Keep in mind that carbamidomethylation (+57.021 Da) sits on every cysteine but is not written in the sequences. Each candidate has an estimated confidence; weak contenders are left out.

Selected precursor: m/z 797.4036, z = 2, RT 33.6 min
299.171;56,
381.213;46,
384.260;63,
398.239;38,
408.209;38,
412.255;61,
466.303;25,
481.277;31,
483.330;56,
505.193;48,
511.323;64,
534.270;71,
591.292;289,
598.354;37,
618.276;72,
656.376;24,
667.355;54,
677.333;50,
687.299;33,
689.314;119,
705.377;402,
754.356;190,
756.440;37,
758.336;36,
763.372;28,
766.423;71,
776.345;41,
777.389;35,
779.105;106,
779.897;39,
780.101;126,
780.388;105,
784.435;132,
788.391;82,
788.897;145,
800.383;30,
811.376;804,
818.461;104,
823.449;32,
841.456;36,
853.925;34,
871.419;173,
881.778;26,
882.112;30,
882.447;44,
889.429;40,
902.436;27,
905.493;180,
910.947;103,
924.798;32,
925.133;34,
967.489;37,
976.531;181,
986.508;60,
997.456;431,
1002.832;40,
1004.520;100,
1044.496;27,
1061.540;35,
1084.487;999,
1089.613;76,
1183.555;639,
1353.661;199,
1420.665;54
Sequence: PDYELASIPTVSSSK (fairly high, 90%)
Modifications: none
Calculated monoisotopic mass: 1592.7934 Da
Mass error: -0.5 ppm
Explained intensity: 23%
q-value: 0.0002
Source protein: Pyruvate carboxylase (pycA, A0A0H3JRU9)
Organism: Staphylococcus aureus
Neutral mass: 1592.793 Da
Stretches of unproven order: P1-E4, P9-V11, S12-K15
Fragment ions: 408.209: y4 | 505.193: b4 | 618.276: b5 | 689.314: b6 | 705.377: y7 | 758.336: b7-H2O | 776.345: b7 | 788.391: precursor-H2O^2+ | 788.897: precursor-NH3^2+ | 818.461: y8 | 871.419: b8-H2O | 889.429: b8 | 905.493: y9 | 976.531: y10 | 1089.613: y11

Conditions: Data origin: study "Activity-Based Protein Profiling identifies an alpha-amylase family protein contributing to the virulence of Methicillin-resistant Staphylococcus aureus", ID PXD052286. Organism(s): Staphylococcus aureus. Experimental condition: strain: USA300 JE2; material: cells; medium: tryptic soy agar with 100 mM MgCl2; time: 24 h growth; extract: streptavidin enrichment of probe-labelled proteins. Peptides were produced with trypsin as the protease. Acquisition details: instrument LTQ Orbitrap, fragmentation CID.